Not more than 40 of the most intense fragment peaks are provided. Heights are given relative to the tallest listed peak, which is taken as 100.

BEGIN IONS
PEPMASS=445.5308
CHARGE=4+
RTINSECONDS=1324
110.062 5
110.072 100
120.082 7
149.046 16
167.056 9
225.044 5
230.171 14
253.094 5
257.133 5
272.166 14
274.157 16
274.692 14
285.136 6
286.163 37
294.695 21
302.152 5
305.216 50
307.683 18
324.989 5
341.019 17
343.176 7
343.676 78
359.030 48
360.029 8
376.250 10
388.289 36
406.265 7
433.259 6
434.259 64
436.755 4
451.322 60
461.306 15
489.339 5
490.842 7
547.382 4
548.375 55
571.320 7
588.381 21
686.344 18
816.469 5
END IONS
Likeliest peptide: [TMTpro]-EHDLK[TMTpro]PK[TMTpro]
Confidence: 99%
Close rivals: none in contention
Mods: a TMTpro tag on the N-terminus, a TMTpro tag on K5 and a TMTpro tag on K7; Formula: C62[13C]21H138N14[15N]6O21; Precursor error: +3.9 ppm; Share of listed intensity explained: 61%; Neutral mass: 1778.094 Da
Assignments: 110.072 -> imm H; 253.094 -> internal HD; 274.692 -> y2++; 286.163 -> b2++; 305.216 -> cleaved tag; 343.676 -> b3++; 406.265 -> a1+; 434.259 -> b1+; 451.322 -> y1+; 490.842 -> y3++; 547.382 -> y4++; 548.375 -> y2+; 571.320 -> b2+; 686.344 -> b3+

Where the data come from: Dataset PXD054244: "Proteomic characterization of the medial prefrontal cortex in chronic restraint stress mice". In terms of species, the sample is from Mus musculus. Conditions of this sample: material: medial prefrontal cortex. Proteolysis: trypsin. MS used: Orbitrap Fusion Lumos.